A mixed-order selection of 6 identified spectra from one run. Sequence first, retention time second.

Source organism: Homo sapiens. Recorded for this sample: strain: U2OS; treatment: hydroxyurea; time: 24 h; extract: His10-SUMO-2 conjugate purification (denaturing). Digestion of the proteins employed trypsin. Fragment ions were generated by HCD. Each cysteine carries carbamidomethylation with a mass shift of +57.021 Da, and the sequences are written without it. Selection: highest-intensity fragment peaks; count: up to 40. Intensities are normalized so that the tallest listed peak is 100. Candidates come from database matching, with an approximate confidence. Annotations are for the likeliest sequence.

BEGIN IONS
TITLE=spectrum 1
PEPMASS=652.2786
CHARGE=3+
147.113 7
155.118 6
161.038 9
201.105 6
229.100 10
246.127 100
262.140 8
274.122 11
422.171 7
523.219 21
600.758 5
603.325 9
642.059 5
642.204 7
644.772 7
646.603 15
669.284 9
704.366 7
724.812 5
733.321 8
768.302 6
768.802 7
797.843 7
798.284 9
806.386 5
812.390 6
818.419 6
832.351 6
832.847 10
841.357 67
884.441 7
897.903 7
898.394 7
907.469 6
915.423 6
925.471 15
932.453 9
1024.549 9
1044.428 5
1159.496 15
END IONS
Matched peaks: y1 147.113, a2 246.127, y2 262.140, b2 274.122, y3 422.171, y4 523.219, y9^2+ 600.758, precursor-17^3+ 646.603, y10^2+ 669.284, y11-17^2+ 724.812, y11^2+ 733.321, y12^2+ 797.843, y6 798.284, y13-18^2+ 832.351, y13-17^2+ 832.847, y13^2+ 841.357, y14^2+ 897.903
Candidate: CISEQHRFVCDTCDK - almost certain
tR = 26.8 min

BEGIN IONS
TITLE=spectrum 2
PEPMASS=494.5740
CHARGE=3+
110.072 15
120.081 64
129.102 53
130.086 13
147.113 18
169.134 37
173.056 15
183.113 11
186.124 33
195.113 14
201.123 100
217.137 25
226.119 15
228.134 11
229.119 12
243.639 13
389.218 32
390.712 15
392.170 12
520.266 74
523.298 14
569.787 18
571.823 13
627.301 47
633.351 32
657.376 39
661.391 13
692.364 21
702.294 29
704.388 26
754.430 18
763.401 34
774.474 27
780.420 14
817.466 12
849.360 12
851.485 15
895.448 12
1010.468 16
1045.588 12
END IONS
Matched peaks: Imm-F 120.081, y1-18 129.102, y1-17 130.086, y1 147.113, a2 201.123, b2 229.119, y6^2+ 390.712, y4 520.266, y9^2+ 569.787, y10^2+ 627.301, y5 633.351, b6 702.294, y6 780.420, b7 849.360, y7 895.448, y8 1010.468
Candidate: DLDKDDFLGRCK - almost certain
tR = 39.7 min

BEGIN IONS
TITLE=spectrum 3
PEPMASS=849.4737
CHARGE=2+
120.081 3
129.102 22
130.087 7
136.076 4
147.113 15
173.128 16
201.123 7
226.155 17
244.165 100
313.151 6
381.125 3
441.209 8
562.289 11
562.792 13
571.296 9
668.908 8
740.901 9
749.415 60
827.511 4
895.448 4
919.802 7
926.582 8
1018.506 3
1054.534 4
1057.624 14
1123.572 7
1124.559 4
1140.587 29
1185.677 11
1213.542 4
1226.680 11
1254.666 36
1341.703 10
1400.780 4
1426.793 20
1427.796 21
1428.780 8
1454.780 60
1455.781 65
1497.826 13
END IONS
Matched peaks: y1-18 129.102, y1-17 130.087, y1 147.113, a2 173.128, b2 201.123, y2-18 226.155, y2 244.165, int PSQ 313.151, int PSQQ 441.209, b10-18^2+ 562.289, b10-18^2+ isotope 562.792, b10^2+ 571.296, y13-17^2+ 740.901, y13^2+ 749.415, y7 827.511, y8 926.582, y9 1057.624, b10-18 1123.572, b10-17 1124.559, y10 1185.677, b11 1254.666, b12 1341.703, y12 1400.780, a13 1426.793, a13 isotope 1427.796, b13 1454.780, b13 isotope 1455.781, y13 1497.826
Candidate: SLPSQQMVNRLSIPK - almost certain
tR = 53.9 min

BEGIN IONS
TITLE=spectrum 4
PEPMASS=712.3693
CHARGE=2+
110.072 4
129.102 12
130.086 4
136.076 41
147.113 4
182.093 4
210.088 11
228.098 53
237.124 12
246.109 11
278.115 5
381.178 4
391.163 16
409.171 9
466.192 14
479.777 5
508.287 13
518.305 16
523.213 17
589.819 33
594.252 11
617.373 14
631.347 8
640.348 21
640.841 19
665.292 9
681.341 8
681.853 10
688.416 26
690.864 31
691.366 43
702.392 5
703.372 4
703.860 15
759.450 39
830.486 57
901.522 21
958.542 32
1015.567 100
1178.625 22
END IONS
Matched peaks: y1-18 129.102, y1-17 130.086, Imm-Y 136.076, y1 147.113, b2-18 228.098, b2 246.109, int YGG 278.115, a3 381.178, b3-18 391.163, b3 409.171, b4 466.192, y10^2+ 479.777, y11^2+ 508.287, y4 518.305, b5 523.213, y12^2+ 589.819, b6 594.252, y5 617.373, y13-18^2+ 631.347, y13^2+ 640.348, b7 665.292, y6 688.416, precursor-18^2+ 703.372, precursor-17^2+ 703.860, y7 759.450, y8 830.486, y9 901.522, y10 958.542, y11 1015.567, y12 1178.625
Candidate: [+43.0058]-TTYGGAAAAVRQSK - almost certain
tR = 33.5 min

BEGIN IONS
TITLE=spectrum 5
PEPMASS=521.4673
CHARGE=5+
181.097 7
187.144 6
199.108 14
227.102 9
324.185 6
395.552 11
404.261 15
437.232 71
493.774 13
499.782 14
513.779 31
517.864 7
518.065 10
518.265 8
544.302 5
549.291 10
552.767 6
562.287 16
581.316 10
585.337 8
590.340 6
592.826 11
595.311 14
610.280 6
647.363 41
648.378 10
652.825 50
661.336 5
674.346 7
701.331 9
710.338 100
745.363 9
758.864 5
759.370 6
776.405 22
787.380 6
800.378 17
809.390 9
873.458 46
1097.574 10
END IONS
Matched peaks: int PT-18 181.097, int PT 199.108, int PE 227.102, y5^2+ 324.185, y10^3+ 395.552, y3 404.261, y7^2+ 437.232, y8^2+ 493.774, b9^2+ 513.779, precursor-18^5+ 517.864, precursor-17^5+ 518.065, precursor-17^5+ isotope 518.265, y9^2+ 544.302, b5 585.337, y4 590.340, y10^2+ 592.826, b10^2+ 595.311, y5 647.363, b11^2+ 652.825, b12-18^2+ 701.331, b12^2+ 710.338, b13^2+ 758.864, b13^2+ isotope 759.370, y6 776.405, b14-18^2+ 800.378, b14^2+ 809.390, y7 873.458
Candidate: SIIRDRGPMYDDPTLPEGWTRK - almost certain
tR = 53.1 min

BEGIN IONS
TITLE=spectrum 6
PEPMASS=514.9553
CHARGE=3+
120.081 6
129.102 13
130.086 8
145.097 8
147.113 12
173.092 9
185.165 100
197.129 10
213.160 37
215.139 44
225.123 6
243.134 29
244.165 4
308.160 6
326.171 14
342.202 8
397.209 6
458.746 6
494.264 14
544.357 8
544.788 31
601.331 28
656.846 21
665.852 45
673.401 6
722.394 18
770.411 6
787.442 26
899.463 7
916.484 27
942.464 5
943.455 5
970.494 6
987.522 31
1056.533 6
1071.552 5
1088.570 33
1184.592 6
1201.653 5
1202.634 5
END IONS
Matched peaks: y1-18 129.102, y1-17 130.086, int TA-28 145.097, y1 147.113, int TA 173.092, a2 185.165, int LT-18 197.129, b2 213.160, int LT 215.139, int LE-18 225.123, int LE 243.134, b3 342.202, y7^2+ 458.746, y8^2+ 494.264, y4 544.357, y9^2+ 544.788, y10^2+ 601.331, y11-18^2+ 656.846, y11^2+ 665.852, y5 673.401, y12^2+ 722.394, y6-17 770.411, y6 787.442, y7-17 899.463, y7 916.484, y8-17 970.494, y8 987.522, y9-17 1071.552, y9 1088.570, y10 1201.653
Candidate: VLELTAENERLQK - almost certain
tR = 41.4 min